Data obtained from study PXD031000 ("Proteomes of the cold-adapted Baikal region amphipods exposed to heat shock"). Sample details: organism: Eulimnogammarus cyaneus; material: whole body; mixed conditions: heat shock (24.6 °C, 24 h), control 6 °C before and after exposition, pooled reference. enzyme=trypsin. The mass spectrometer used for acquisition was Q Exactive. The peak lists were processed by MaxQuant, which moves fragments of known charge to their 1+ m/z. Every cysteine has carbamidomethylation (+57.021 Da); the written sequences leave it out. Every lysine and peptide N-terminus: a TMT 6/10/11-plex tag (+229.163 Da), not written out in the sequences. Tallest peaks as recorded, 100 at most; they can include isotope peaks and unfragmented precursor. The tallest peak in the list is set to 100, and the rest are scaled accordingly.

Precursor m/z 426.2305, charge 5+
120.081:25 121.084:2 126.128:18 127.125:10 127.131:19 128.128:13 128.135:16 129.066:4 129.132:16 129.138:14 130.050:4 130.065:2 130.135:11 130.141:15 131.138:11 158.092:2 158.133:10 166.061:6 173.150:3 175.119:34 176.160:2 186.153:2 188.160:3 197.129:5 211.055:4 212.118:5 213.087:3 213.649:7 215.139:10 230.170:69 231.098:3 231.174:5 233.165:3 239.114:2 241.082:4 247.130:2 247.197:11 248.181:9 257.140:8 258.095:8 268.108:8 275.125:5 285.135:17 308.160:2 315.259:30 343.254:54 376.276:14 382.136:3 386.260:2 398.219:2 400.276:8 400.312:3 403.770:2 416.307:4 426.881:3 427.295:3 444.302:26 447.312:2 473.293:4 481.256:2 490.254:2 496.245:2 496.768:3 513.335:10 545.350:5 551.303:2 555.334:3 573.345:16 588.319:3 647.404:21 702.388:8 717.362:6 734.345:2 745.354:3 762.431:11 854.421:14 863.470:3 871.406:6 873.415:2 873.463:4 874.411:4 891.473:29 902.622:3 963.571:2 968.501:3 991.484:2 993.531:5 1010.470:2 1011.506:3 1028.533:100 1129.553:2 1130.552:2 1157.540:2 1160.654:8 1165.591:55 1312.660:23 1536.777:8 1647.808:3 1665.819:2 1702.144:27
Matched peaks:
* 175.12 = y1 +R
* 647.40 = y3 +KD
* 762.43 = y4 +D
* 891.47 = y5 +E
* 1028.53 = y6 +H
* 1165.59 = y7 +H
* 1312.66 = y8 +F
* 343.25 = b1 +I
* 444.30 = b2 +T
* 573.35 = b3 +E
* 702.39 = b4 +E
* 158.09 = y1-NH3
* 873.46 = y5-H2O
* 1011.51 = y6-NH3
* 1536.78 = y10-H2O
* 1665.82 = y11-H2O
* 555.33 = b3-H2O
* 968.50 = b12-NH3 2+
* 315.26 = a1
* 416.31 = a2
* 545.35 = a3
* 213.09 = int TE-H2O
* 231.10 = int TE
* 247.13 = int HH-CO
* 257.14 = int FH-CO
* 275.13 = int HH
* 285.14 = int FH
* 382.14 = int HED
* 398.22 = int IFH
* 473.29 = int DK
* 588.32 = int DKD
* 717.36 = int EDKD
* 120.08 = immonium F
* 230.17 = tag ion
* 126.13 = reporter ion
* 127.13 = reporter ion
* 127.13 = reporter ion
* 128.13 = reporter ion
* 128.14 = reporter ion
* 129.13 = reporter ion
* 129.14 = reporter ion
* 130.14 = reporter ion
* 130.14 = reporter ion
* 131.14 = reporter ion
* 121.08 = immonium F isotope
* 231.17 = tag ion isotope
Assignment: ITEEIFHHEDKDR (99%)
Modifications: only the fixed ones
Chemical formula: C88[13C]8H149N23[15N]2O29
Monoisotopic mass: 2126.1162 Da
Intensity explained: 74%
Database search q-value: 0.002